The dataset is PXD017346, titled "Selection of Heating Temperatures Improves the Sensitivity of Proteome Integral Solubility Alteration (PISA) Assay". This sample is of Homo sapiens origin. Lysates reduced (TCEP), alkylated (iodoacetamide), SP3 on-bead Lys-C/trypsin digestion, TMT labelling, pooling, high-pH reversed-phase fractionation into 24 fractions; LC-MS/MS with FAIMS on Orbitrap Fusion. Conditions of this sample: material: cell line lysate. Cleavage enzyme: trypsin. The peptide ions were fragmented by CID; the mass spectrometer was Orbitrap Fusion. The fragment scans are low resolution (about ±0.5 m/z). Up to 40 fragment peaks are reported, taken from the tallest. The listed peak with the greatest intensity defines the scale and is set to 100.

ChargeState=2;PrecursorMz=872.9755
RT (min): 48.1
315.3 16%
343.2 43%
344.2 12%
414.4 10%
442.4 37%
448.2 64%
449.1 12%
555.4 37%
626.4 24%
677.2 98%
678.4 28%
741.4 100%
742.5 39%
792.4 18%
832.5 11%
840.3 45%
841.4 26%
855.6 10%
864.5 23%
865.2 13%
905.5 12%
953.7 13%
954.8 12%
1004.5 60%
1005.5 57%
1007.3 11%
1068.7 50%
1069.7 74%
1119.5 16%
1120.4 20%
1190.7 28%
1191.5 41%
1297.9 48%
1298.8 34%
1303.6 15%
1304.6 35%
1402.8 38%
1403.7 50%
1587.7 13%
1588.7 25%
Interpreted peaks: [(448.2, "y3"), (677.2, "y5"), (792.4, "y6"), (905.5, "y7"), (1004.5, "y8"), (1119.5, "y9"), (1190.7, "y10"), (1303.6, "y11"), (1402.8, "y12"), (343.2, "b1"), (442.4, "b2"), (555.4, "b3"), (626.4, "b4"), (741.4, "b5"), (953.7, "b7"), (1068.7, "b8"), (315.3, "a1"), (414.4, "a2"), (449.1, "y3 13C"), (678.4, "y5 13C"), (742.5, "b5 13C")]
Suggested sequence: [+229.1629]-IVLADVIDNDSWR
ID confidence: 99%
Modifications: a TMT 6/10/11-plex tag on the N-terminus
Precursor error: +0.3 ppm
Matched intensity: 58%
Backbone bonds with an ion: 9 of 12
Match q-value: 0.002
Source protein: Bifunctional phosphoribosylaminoimidazole carboxylase/phosphoribosylaminoimidazole succinocarboxamide synthetase (PAICS, P22234)
Location: 203-215
Protein's organism: Homo sapiens
Cleavage: one end was not made by the enzyme